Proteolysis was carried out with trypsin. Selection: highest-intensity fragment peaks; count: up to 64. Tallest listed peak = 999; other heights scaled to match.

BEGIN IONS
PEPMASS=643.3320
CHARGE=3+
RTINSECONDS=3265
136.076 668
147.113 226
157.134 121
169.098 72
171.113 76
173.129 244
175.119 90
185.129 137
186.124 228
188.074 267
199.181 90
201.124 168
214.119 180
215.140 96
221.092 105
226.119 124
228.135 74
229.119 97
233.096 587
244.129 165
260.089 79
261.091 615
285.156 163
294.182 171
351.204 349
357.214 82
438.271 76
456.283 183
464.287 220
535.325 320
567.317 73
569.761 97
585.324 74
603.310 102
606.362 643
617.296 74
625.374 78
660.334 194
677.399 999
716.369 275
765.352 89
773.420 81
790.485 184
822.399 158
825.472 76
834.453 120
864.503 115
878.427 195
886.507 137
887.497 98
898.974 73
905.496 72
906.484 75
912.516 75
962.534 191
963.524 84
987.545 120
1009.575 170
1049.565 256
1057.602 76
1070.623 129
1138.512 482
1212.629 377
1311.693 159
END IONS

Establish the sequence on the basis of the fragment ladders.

The precursor is at m/z 643.3320, its charge is 3+, and its neutral mass is 1926.974 Da.

y ions read from the C-terminal end; the starting point is water plus a proton (19.018):
y1 147.113: +128.095 = K
y2 294.182: +147.069 = F
y3 351.204: +57.022 = G
y4 464.287: +113.083 = L/I
y5 535.325: +71.038 = A
y6 606.362: +71.037 = A
y7 677.399: +71.037 = A
y8 790.485: +113.086 = L/I
y10 962.534: +172.049 = possibly D + G
y11 1049.565: +87.031 = S
y12 1212.629: +163.064 = Y
y13 1311.693: +99.064 = V
Gap from the last y ion to MH+: 616.29 = residues left unassigned

From the N-terminus, the b series, with one proton (1.007) as its origin:
b2 261.091: +260.084 = possibly E + M
b ion 617.296: +356.205 = residues left unassigned
b ion 716.369: +99.073 = V
b ion 1138.512: +422.143 = residues left unassigned

That gives [gap 260.084][gap 356.205]VYS[gap 172.049]LAAALGFK; these steps do not settle the rest. Leu and Ile weigh the same, so both are written L.

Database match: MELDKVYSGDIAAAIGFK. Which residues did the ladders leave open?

ME weighs 260.083, for the gap of 260.084.
LDK weighs 356.206, for the gap of 356.205.
GD weighs 172.048, for the gap of 172.049.
Calculated mass 1926.976 Da; observed 1926.974 Da.

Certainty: 99%
Fragment annotation:
136.076,immonium Y
147.113,y1+
157.134,internal IA-CO
171.113,internal IG
185.129,internal IA
201.124,internal LD-CO
214.119,internal AAA
229.119,internal LD
233.096,a2+
244.129,internal DK
260.089,internal SGD
261.091,b2+
294.182,y2+
351.204,y3+
357.214,internal LDK
456.283,internal LDKV
464.287,y4+
535.325,y5+
569.761,b10++
606.362,y6+
617.296,b5+
677.399,y7+
716.369,b6+
790.485,y8+
834.453,y16++
887.497,y9-H2O+
898.974,y17++
962.534,y10+
1049.565,y11+
1138.512,b10+
1212.629,y12+
1311.693,y13+